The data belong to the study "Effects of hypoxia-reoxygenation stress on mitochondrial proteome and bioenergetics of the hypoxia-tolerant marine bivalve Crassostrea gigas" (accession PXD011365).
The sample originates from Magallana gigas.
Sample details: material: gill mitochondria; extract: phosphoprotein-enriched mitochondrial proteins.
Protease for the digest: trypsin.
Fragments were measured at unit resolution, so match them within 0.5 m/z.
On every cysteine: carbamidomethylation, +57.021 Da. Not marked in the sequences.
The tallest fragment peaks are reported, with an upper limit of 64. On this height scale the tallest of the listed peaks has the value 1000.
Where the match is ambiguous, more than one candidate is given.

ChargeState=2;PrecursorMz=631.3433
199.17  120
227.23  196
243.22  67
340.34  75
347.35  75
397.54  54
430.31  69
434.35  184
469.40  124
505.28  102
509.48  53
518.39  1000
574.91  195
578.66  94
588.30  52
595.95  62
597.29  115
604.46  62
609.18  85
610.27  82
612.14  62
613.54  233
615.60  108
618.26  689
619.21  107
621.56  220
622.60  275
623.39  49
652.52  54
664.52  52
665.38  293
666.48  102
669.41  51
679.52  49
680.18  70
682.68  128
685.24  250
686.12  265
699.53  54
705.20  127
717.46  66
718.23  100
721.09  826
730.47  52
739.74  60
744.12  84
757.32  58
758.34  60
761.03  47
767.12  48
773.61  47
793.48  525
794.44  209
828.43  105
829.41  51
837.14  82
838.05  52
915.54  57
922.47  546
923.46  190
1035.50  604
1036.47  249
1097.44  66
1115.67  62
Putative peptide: LLLEQCASTVK
Conf.: 99%
Other contenders: none
Molecular formula: C54H96N14O18S | Mass error: -2.2 ppm | Matched intensity: 53% | Backbone bonds with an ion: 9 of 10 | Precursor neutral mass: 1260.672 Da
Peak identities:
347.35	y3
434.35	y4
505.28	y5
665.38	y6
793.48	y7
922.47	y8
1035.50	y9
518.39	y9^2
574.91	y10^2
227.23	b2
340.34	b3
469.40	b4
597.29	b5
757.32	b6
828.43	b7
915.54	b8
1115.67	b10
199.17	a2
622.60	parent-18^2
666.48	y6 isotope
794.44	y7 isotope
829.41	b7 isotope
923.46	y8 isotope
1036.47	y9 isotope